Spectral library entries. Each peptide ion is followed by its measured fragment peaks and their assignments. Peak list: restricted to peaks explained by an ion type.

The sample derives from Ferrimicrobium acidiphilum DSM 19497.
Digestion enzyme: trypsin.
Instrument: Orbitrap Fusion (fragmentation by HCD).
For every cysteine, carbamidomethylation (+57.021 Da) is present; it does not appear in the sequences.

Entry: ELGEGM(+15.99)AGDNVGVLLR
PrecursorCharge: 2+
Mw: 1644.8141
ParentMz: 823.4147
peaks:
175.120(190) "y1"
187.071(149) "internal GE"
215.139(102) "a2"
244.093(101) "internal GEG"
288.203(178) "y2"
401.289(453) "y3"
468.208(183) "b5-H2O"
557.379(490) "y5"
609.321(135) "y12^2+"
615.245(241) "b6-H2O"
656.449(106) "y6"
670.353(155) "y14-CH4SO^2+"
673.844(88) "y13^2+"
686.288(94) "b7-H2O"
693.343(92) "y14-H2O^2+"
702.354(303) "y14^2+"
770.491(252) "y7"
791.423(116) "parent-CH4SO^2+"
814.413(116) "parent-H2O^2+"
814.912(129) "parent-NH3^2+"
885.524(140) "y8"
942.539(1000) "y9"
1013.577(937) "y10"
1071.445(222) "b11-H2O"
1153.632(150) "y12-CH4SO"
1160.622(207) "y11"
1217.636(568) "y12"
1403.706(198) "y14"
END
Confidence in the match: 0.99

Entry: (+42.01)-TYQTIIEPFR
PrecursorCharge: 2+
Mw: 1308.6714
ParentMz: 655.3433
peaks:
136.075(465) "imm(Y)"
175.117(103) "y1"
292.131(286) "internal YQ"
402.212(121) "y3-NH3"
419.241(466) "y3"
518.228(293) "b4-H2O"
548.284(369) "y4"
631.310(165) "b5-H2O"
661.369(1000) "y5"
774.455(507) "y6"
875.502(945) "y7"
1003.559(237) "y8"
END
Confidence in the match: 0.99

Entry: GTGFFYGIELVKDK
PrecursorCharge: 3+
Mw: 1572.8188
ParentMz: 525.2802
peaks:
136.076(149) "imm(Y)"
141.066(96) "b2-H2O"
147.114(89) "y1"
159.077(302) "b2"
177.103(210) "internal GF-CO"
198.088(148) "b3-H2O"
205.097(161) "internal GF"
262.143(101) "y2"
352.167(227) "internal GFF"
390.238(221) "y3"
451.275(187) "y8^2+"
489.305(206) "y4"
519.280(229) "parent-H2O^3+"
532.805(625) "y9^2+"
602.395(184) "y5"
606.339(793) "y10^2+"
679.883(186) "y11^2+"
680.378(274) "y11^2+ 13C"
708.386(975) "y12^2+"
708.887(1000) "y12^2+ 13C"
712.311(215) "b7-H2O"
731.434(724) "y6"
825.408(112) "b8-H2O"
844.517(159) "y7"
901.539(977) "y8"
1064.601(566) "y9"
END
Confidence in the match: 0.99

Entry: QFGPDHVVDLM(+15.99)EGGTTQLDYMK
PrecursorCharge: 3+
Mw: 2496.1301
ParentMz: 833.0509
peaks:
248.140(157) "a2"
441.217(221) "y3"
489.229(259) "b9-H2O^2+"
556.246(308) "y4"
619.786(165) "b11-NH3^2+"
669.331(300) "y5"
683.811(191) "b12-H2O^2+"
797.387(152) "y6"
827.058(166) "parent-H2O^3+"
827.384(503) "parent-NH3^3+"
863.408(310) "b8-NH3"
880.437(142) "b8"
898.436(463) "y7"
978.437(669) "b9-NH3"
995.464(194) "b9"
999.484(221) "y8"
1056.505(547) "y9"
1091.520(513) "b10-NH3"
1095.510(184) "y10-H2O"
1103.006(174) "y20-NH3^2+"
1108.543(249) "b10"
1111.506(255) "y20^2+"
1113.529(1000) "y10"
1224.555(232) "y11-H2O"
1238.560(177) "b11-NH3"
1242.573(802) "y11"
1389.602(146) "y12"
END
Confidence in the match: 0.99

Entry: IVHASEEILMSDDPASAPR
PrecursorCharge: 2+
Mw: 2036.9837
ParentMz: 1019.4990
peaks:
209.104(87) "internal HA"
350.220(355) "b3"
421.258(126) "b4"
598.334(1000) "y6"
637.330(76) "b6"
713.365(171) "y7"
766.375(253) "b7"
879.461(281) "b8"
904.426(109) "y17-H2O^2+"
913.425(493) "y17^2+"
915.420(358) "y9"
992.547(252) "b9"
1010.500(129) "parent-H2O^2+"
1046.459(393) "y10"
1159.546(437) "y11"
1272.619(231) "y12"
1401.671(145) "y13"
1440.688(111) "b13"
1530.715(145) "y14"
1617.745(503) "y15"
1688.785(261) "y16"
END
Confidence in the match: 0.99